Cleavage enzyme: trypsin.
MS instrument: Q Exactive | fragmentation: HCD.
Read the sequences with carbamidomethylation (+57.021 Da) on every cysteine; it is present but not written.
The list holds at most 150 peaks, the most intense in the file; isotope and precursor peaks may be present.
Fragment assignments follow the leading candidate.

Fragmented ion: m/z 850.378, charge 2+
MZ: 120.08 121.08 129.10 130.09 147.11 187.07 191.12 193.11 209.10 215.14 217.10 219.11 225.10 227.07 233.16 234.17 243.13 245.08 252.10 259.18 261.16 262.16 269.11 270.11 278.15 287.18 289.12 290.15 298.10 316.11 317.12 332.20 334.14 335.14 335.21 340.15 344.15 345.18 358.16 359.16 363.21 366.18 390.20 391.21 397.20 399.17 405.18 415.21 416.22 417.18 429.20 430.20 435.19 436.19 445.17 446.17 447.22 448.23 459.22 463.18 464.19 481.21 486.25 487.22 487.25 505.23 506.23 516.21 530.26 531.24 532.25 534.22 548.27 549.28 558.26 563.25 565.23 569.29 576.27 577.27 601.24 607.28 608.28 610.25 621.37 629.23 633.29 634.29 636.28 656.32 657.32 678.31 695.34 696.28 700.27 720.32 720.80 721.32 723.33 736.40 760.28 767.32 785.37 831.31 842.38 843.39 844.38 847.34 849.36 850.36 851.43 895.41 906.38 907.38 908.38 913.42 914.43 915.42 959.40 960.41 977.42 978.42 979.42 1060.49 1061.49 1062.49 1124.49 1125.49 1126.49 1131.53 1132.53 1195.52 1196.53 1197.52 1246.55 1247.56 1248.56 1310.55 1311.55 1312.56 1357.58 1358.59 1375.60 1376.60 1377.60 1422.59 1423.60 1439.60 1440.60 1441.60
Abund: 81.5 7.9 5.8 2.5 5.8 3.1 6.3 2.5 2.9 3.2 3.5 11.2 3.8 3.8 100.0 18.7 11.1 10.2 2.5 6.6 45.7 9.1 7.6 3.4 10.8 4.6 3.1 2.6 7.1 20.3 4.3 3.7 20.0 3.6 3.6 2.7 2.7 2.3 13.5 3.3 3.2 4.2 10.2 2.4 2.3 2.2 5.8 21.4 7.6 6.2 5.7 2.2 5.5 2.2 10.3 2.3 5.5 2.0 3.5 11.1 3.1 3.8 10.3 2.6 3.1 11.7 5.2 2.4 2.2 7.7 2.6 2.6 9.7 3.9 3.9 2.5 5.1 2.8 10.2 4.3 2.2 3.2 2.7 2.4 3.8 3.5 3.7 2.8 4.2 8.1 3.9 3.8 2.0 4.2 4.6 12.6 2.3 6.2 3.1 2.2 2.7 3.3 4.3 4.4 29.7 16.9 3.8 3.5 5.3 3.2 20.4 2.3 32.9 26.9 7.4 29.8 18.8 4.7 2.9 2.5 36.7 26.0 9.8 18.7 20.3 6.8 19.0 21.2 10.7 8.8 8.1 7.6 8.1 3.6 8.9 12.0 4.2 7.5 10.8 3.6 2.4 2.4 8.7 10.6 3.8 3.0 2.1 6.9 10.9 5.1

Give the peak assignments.
y1: 147.11
y2: 278.15
y3: 415.21
y4: 486.25
y5: 633.29
y6: 720.32
y8: 906.38
y9: 977.42
y10: 1124.49
y11: 1195.52
y12: 1310.55
y13: 1439.60
b2: 261.16
b3: 390.20
b4: 505.23
b5: 576.27
b6: 723.33
b13: 1422.59
y1-H2O: 129.10
y1-NH3: 130.09
y3-H2O: 397.20
y5-CH4SO: 569.29
y6-CH4SO: 656.32
y8-CH4SO: 842.38
y9-CH4SO: 913.42
y9-H2O: 959.40
y10-CH4SO: 1060.49
y11-CH4SO: 1131.53
y12-CH4SO: 1246.55
y13-CH4SO: 1375.60
b4-H2O: 487.22
b5-H2O: 558.26
b13-CH4SO: 1358.59
a2: 233.16
a5: 548.27
a6: 695.34
internal DA: 187.07
internal AF-CO: 191.12
internal AH: 209.10
internal LE-CO: 215.14
internal AF: 219.11
internal ED-H2O: 227.07
internal LE: 243.13
internal ED: 245.08
internal HM: 269.11
internal AFA: 290.15
internal EDA-H2O: 298.10
internal EDA: 316.11
internal DAF: 334.14
internal AHM: 340.15
internal LED: 358.16
internal DAFA: 405.18
internal LEDA: 429.20
internal EDAF: 463.18
immonium F: 120.08
immonium F M+1: 121.08
a2 M+1: 234.17
b2 M+1: 262.16
internal EDA M+1: 317.12
internal DAF M+1: 335.14
internal LED M+1: 359.16
b3 M+1: 391.21
y3 M+1: 416.22
internal LEDA M+1: 430.20
internal EDAF M+1: 464.19
y4 M+1: 487.25
b4 M+1: 506.23
a5 M+1: 549.28
b5 M+1: 577.27
y5 M+1: 634.29
y6-CH4SO M+1: 657.32
y6 M+1: 721.32
y8-CH4SO M+1: 843.39
y8-CH4SO M+2: 844.38
y8 M+1: 907.38
y8 M+2: 908.38
y9-CH4SO M+1: 914.43
y9-CH4SO M+2: 915.42
y9-H2O M+1: 960.41
y9 M+1: 978.42
y9 M+2: 979.42
y10-CH4SO M+1: 1061.49
y10-CH4SO M+2: 1062.49
y10 M+1: 1125.49
y10 M+2: 1126.49
y11-CH4SO M+1: 1132.53
y11 M+1: 1196.53
y12-CH4SO M+1: 1247.56
y12-CH4SO M+2: 1248.56
y12 M+1: 1311.55
y12 M+2: 1312.56
y13-CH4SO M+1: 1376.60
y13-CH4SO M+2: 1377.60
b13 M+1: 1423.60
y13 M+1: 1440.60
y13 M+2: 1441.60

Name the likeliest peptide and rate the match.
FLEDAFAGESM(ox)AHMK (secure)

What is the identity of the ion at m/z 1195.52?
Peak at m/z 1195.52, assigned y11: the last 11 residues (AFAGESMAHMK), charge 1+.

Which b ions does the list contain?
b2, b3, b4, b5, b6 and b13.

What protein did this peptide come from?
Chain A, Rubrerythrin From Pyrococcus Furiosus (COPRO5265_0476, B5Y7T8, Coprothermobacter proteolyticus), residues 8 to 22.